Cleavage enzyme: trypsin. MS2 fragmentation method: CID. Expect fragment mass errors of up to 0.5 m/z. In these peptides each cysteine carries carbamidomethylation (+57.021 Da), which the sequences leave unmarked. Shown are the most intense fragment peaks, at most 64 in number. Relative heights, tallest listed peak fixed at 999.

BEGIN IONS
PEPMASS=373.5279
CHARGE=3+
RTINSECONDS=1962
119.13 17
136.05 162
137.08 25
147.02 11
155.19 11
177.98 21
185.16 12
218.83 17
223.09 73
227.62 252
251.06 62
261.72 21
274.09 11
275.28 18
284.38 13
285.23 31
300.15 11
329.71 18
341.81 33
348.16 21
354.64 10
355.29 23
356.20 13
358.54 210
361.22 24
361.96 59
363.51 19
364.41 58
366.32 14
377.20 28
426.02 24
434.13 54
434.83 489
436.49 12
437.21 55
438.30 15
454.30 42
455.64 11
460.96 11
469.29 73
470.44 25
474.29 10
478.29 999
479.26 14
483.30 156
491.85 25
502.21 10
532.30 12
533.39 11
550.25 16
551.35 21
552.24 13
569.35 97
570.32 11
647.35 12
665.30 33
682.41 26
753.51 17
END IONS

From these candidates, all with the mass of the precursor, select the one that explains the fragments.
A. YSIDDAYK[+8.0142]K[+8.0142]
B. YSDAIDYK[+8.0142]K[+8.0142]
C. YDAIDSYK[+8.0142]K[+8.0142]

Candidate B, YSDAIDYK[+8.0142]K[+8.0142].

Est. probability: 0.99
Interpreted peaks: 454.30 y3, 227.62 y3^2, 569.35 y4, 285.23 y4^2, 682.41 y5, 341.81 y5^2, 377.20 y6^2, 434.83 y7^2, 478.29 y8^2, 251.06 b2, 437.21 b4, 665.30 b6, 551.35 y4-H2O, 469.29 y8-H2O^2, 348.16 b3-H2O, 223.09 a2, 136.05 Y immonium, 438.30 b4 13C, 570.32 y4 13C